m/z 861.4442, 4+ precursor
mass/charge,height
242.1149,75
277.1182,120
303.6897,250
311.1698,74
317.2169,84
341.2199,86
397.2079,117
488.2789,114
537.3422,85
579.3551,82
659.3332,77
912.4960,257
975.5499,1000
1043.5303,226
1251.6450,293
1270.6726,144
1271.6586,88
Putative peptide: IAVGLTLDEMINPVTGTTYAMFEPALDYVVAK, 90%
Calculated monoisotopic mass: 3441.7452 Da
Error: +0.7 ppm
Intensity explained: 85%
Backbone bonds with an ion: 8 of 31
From protein: Carbamoyl phosphate synthase large chain (carB, Q8DUP3)
Location: 325-356
Species: Streptococcus mutans
Precursor neutral mass: 3441.748 Da
Residues the ladder does not order: I1-G4, L5-E9, I11-N12, P13-M21, F22-E23, P24-D27, Y28-V29, V30-K32
Ions assigned:
y3: 317.2169
y5: 579.3551
y9: 975.5499
y9^2: 488.2789
y11: 1251.6450
b4: 341.2199
b9: 912.4960
b10: 1043.5303
b12: 1270.6726
b6-H2O: 537.3422
internal FE: 277.1182
internal NPV: 311.1698
internal PALD: 397.2079

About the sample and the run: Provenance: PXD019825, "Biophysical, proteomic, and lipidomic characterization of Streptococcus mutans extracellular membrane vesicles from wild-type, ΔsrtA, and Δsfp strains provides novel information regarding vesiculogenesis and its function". organism=Streptococcus mutans serotype C. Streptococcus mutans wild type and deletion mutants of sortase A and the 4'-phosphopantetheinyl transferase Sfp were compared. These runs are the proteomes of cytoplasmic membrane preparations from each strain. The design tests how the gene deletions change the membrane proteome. Sample details: material: cytoplasmic membrane; medium: Terleckyj defined medium; genotype: wild type. Digest: trypsin. Spectra were acquired on Q Exactive HF.